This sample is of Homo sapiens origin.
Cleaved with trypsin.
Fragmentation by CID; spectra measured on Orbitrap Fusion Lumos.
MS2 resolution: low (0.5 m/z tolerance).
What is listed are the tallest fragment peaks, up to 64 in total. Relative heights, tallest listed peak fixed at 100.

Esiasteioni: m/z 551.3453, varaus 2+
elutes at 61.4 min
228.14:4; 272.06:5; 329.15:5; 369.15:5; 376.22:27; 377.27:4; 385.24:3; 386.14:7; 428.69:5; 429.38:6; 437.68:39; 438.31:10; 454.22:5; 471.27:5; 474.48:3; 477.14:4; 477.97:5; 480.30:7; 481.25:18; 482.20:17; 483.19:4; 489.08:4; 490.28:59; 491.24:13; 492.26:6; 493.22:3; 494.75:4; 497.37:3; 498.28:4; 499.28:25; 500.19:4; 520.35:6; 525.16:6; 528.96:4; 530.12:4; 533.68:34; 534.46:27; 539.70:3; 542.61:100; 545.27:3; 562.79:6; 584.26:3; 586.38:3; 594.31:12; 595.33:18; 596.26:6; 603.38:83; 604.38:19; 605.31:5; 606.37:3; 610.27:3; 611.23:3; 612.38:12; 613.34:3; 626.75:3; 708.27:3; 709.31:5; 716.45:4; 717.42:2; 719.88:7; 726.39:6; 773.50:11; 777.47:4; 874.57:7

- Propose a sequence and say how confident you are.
  LNTGILNK[TMT6plex]
Posterior probability: 0.99
Could also be: nothing close

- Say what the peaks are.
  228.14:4 [b2+]; 272.06:5 [?]; 329.15:5 [b3+]; 369.15:5 [b4-NH3+]; 376.22:27 [y1+]; 377.27:4 [y1+ iso1]; 385.24:3 [?]; 386.14:7 [b4+]; 428.69:5 [?]; 429.38:6 [?]; 437.68:39 [y6++]; 438.31:10 [?]; 454.22:5 [?]; 471.27:5 [a5+]; 474.48:3 [?]; 477.14:4 [?]; 477.97:5 [?]; 480.30:7 [?]; 481.25:18 [b5-H2O+]; 482.20:17 [?]; 483.19:4 [?]; 489.08:4 [?]; 490.28:59 [y2+]; 491.24:13 [y2+ iso1]; 492.26:6 [?]; 493.22:3 [?]; 494.75:4 [?]; 497.37:3 [?]; 498.28:4 [?]; 499.28:25 [b5+]; 500.19:4 [b5+ iso1]; 520.35:6 [?]; 525.16:6 [?]; 528.96:4 [?]; 530.12:4 [?]; 533.68:34 [?]; 534.46:27 [?]; 539.70:3 [?]; 542.61:100 [parent-H2O++]; 545.27:3 [?]; 562.79:6 [?]; 584.26:3 [?]; 586.38:3 [y3-NH3+]; 594.31:12 [b6-H2O+]; 595.33:18 [b6-NH3+]; 596.26:6 [b6-NH3+ iso1]; 603.38:83 [y3+]; 604.38:19 [y3+ iso1]; 605.31:5 [?]; 606.37:3 [?]; 610.27:3 [?]; 611.23:3 [?]; 612.38:12 [b6+]; 613.34:3 [b6+ iso1]; 626.75:3 [?]; 708.27:3 [?]; 709.31:5 [b7-NH3+]; 716.45:4 [y4+]; 717.42:2 [y4+ iso1]; 719.88:7 [?]; 726.39:6 [b7+]; 773.50:11 [y5+]; 777.47:4 [?]; 874.57:7 [y6+]

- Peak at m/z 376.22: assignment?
  m/z 376.22 is due to y1+, that is, the last residue (K), charge 1+.

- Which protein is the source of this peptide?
  DNA topoisomerase 1 (TOP1, P11387), residues 568 to 575.

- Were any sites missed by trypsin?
  No site was missed.